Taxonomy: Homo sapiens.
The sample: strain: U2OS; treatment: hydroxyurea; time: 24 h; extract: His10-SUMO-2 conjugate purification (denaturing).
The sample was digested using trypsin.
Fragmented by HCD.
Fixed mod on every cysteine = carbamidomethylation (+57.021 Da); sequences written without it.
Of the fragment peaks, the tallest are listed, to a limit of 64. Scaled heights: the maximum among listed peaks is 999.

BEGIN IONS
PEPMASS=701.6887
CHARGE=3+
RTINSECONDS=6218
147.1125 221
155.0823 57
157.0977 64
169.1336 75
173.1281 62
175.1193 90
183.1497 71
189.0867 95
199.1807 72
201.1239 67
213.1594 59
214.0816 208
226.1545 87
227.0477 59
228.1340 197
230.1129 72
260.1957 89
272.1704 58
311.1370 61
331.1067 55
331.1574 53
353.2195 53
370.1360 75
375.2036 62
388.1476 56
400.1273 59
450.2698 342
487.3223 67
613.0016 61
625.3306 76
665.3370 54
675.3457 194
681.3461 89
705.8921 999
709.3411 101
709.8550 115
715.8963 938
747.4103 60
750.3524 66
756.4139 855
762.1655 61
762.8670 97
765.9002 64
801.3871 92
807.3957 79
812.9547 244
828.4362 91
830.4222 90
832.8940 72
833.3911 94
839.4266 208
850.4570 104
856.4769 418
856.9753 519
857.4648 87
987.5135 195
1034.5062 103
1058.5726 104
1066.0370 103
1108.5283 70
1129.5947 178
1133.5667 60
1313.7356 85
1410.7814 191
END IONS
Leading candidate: (carb)-STCSLTPALAAHFSENLIK
Conf.: secure, 99%
Alternatives: none
Molecular formula: C91H147N25O30S; Theoretical neutral mass: 2102.0466 Da; Mass error: -1.1 ppm; Matched intensity: 51%; Bond coverage: 12 of 18; Source protein: WW domain-containing adapter protein with coiled-coil (WAC, Q9BTA9); Residues: 551-569; Neutral mass: 2102.044 Da; Order taken from the database: S1-C3, A8-L9, F13-E15, N16-L17
Peak labels: y1 at 147.11, int(SL-CO) at 173.13, int(SL) at 201.12, b2-H2O at 214.08, int(NL) at 228.13, y2 at 260.20, int(PALA) at 353.22, y4 at 487.32, y13++ at 705.89, y14-H2O++ at 747.41, y14++ at 756.41, y15++ at 812.95, y7 at 850.46, y16++ at 856.48, y16++ isotope at 856.98, y8 at 987.51, y9 at 1058.57, y10 at 1129.59, y12 at 1313.74, y13 at 1410.78